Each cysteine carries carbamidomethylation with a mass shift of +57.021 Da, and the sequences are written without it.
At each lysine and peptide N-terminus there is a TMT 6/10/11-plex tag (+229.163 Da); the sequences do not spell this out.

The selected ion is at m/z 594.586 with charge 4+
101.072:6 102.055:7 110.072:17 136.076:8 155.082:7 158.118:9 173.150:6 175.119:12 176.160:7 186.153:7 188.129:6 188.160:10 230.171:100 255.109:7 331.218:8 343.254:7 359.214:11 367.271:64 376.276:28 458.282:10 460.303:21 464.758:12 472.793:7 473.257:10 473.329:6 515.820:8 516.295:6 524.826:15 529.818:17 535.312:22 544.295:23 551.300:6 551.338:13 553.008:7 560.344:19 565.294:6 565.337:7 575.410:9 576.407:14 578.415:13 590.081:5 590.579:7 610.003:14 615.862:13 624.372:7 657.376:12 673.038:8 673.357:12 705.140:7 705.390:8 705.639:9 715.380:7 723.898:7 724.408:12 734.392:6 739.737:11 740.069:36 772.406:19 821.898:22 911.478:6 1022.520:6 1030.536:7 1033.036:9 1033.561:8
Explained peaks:
ion	m/z
imm. Q	101.072
imm. E	102.055
intact tag	230.171
a1	331.218
b1	359.214
y2^2	367.271
y1	376.276
y4^2	460.303
b6^2	464.758
b2	473.257
y5-18^2	515.820
a3	516.295
y5^2	524.826
y10^3	535.312
b3	544.295
y6-18^2	551.338
y6^2	560.344
parent-18^4	590.081
y7-17^2	615.862
y7^2	624.372
b4	657.376
y14^3	673.038
y9^2	724.408
b5	772.406
b13^2	821.898
b6-17	911.478
Candidate: ENAIDRAEQAEADKK
Posterior probability: 0.50
Alternatives: ENALDRAEQAEADKK - 0.50
Observed mass: 2374.315 Da

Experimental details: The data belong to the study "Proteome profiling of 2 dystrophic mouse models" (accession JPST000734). Sampled organism(s): Mus musculus. The protease here was trypsin. Acquisition details: instrument Q Exactive, fragmentation HCD.